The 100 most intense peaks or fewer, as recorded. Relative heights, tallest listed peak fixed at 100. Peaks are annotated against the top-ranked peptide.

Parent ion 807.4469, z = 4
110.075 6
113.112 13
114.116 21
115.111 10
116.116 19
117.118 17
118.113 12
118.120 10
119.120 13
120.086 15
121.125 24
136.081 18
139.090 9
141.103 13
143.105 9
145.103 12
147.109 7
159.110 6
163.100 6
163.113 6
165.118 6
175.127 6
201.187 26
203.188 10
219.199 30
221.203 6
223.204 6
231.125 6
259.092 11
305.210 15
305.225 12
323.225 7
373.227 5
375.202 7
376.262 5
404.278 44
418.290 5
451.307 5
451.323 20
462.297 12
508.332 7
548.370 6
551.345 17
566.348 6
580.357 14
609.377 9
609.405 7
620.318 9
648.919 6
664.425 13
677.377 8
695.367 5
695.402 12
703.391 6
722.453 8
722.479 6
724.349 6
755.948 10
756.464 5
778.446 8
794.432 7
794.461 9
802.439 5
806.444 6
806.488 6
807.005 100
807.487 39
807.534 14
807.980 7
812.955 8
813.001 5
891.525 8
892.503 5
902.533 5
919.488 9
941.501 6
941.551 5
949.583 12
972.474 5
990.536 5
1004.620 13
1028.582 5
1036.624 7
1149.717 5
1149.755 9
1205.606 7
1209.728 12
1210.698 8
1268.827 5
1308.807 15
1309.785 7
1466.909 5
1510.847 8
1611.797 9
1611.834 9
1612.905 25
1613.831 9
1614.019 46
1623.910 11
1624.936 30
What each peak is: 451.32 [y1 +K[iTRAQ8plex]]; 566.35 [y2 +D]; 695.40 [y3 +E]; 794.46 [y4 +V]; 1028.58 [y6 +SF]; 462.30 [b3 2+ +[iTRAQ8plex]-K[iTRAQ8plex]AD]; 1149.76 [b5 +LL]; 648.92 [b6 2+ +F]; 755.95 [b8 2+ +VD]; 1624.94 [b9 +N]; 677.38 [y3-H2O]; 902.53 [b11-NH3 2+]; 113.11 [tag reporter]; 114.12 [tag reporter]; 115.11 [tag reporter]; 116.12 [tag reporter]; 117.12 [tag reporter]; 118.11 [tag reporter]; 118.12 [tag reporter]; 119.12 [tag reporter]
Assignment: [iTRAQ8plex]-K[iTRAQ8plex]ADLLFVDNPVGTGYSFVEDK[iTRAQ8plex] - 0.90
PTMs: an iTRAQ 8-plex tag on the N-terminus, an iTRAQ 8-plex tag on K1 and an iTRAQ 8-plex tag on K21; Formula: C127[13C]21H232N33[15N]3O43; Calculated mass: 3225.7690 Da; Bonds covered: 10 of 20; Neutral mass: 3225.758 Da; Order taken from the database: K1-D3, V7-D8, P10-Y15, S16-F17

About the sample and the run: Species sampled: Arachis hypogaea. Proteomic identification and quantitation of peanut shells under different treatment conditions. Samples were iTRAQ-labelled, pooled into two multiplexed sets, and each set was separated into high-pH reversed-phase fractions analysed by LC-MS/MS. Recorded for this sample: run type: fraction series; material: shell; extract: high-pH reversed-phase peptide fraction; itraq channels: mixed treatment conditions. The proteins had been digested by trypsin. Run on TripleTOF 5600.